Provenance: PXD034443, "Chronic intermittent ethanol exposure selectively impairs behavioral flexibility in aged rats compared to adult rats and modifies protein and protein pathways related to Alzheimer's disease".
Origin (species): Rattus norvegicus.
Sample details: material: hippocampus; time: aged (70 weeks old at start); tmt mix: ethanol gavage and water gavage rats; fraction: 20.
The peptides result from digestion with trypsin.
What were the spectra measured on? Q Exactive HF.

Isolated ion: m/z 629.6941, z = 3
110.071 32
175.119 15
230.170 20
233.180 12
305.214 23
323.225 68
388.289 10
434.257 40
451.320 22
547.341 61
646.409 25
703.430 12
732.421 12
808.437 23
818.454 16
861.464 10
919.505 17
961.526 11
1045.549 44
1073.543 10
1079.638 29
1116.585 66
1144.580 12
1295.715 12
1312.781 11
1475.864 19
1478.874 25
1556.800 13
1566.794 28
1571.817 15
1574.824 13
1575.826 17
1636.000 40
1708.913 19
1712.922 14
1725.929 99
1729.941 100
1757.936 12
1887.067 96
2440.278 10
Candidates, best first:
1) (+304.21)-STVTDLEETK(+304.21)R	0.55
Annotation:
* 1887.067 = precursor
* 1079.638 = y6
* 305.214 = whole tag
* 808.437 = b5
* 175.119 = y1
* 1295.715 = y8